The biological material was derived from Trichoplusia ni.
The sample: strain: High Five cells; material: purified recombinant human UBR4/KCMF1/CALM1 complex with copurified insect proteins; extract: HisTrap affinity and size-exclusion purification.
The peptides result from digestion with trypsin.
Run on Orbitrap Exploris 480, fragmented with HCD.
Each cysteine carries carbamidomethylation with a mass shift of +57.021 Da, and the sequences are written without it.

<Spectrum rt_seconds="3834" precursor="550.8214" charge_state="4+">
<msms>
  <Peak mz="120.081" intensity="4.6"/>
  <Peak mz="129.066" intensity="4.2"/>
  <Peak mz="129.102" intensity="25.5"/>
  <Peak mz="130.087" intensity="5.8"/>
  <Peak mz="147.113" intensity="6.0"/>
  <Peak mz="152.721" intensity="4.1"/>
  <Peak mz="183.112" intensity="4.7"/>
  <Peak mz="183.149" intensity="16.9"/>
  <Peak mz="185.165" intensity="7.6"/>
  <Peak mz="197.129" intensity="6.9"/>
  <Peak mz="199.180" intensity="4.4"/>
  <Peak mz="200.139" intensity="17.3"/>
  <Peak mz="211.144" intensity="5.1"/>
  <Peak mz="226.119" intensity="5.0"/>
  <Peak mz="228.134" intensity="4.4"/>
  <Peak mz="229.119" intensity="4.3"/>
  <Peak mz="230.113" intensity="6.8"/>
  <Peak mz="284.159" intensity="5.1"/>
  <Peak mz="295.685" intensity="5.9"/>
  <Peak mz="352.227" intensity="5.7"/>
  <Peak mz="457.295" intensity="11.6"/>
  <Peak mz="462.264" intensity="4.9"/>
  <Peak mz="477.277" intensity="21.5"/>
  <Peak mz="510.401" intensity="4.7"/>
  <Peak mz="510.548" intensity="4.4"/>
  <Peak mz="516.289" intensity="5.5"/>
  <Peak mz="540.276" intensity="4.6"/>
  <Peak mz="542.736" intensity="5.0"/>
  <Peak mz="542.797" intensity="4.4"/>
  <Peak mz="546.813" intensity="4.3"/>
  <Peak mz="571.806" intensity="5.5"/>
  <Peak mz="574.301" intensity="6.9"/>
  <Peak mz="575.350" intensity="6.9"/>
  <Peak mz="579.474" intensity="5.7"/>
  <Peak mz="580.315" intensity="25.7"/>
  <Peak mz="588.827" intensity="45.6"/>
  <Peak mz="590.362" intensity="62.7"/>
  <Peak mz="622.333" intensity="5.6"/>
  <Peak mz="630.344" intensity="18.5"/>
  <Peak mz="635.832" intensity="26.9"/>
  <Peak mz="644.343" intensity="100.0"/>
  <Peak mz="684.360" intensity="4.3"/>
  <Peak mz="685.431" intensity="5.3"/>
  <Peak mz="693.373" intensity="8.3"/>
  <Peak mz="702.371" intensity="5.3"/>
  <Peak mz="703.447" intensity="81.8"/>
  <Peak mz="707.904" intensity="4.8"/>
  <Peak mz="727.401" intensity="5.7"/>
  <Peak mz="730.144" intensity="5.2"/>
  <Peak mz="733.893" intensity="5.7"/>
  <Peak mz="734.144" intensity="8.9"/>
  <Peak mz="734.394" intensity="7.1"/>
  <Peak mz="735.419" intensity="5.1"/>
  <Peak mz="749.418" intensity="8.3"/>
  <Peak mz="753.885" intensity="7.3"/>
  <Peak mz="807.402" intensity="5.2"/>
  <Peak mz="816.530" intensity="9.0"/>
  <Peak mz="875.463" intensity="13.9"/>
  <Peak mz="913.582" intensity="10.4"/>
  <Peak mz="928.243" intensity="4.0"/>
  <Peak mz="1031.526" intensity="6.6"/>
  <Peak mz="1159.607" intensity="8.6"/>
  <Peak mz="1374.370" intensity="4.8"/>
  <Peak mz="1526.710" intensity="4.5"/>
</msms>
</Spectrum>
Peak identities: 147.113 y1, 477.277 y4, 590.362 y5, 295.685 y5(2+), 703.447 y6, 352.227 y6(2+), 816.530 y7, 913.582 y8, 457.295 y8(2+), 516.289 b8(2+), 580.315 b10(2+), 644.343 b11(2+), 749.418 b13(2+), 129.102 y1-H2O, 130.087 y1-NH3, 685.431 y6-H2O, 542.797 b9-H2O(2+), 571.806 b10-NH3(2+), 635.832 b11-NH3(2+), 684.360 b12-NH3(2+), 129.066 int(AG), 183.149 int(PL-CO), 200.139 int(NI-CO), 211.144 int(PL), 226.119 int(QP), 228.134 int(NI)
Peptide: KYNIRIQDAGQPLLISRSK
Match confidence: very likely
Modifications: none; Formula: C97H166N30O28; Backbone bonds with an ion: 8 of 18; Organism: Trichoplusia ni; Neutral mass: 2199.256 Da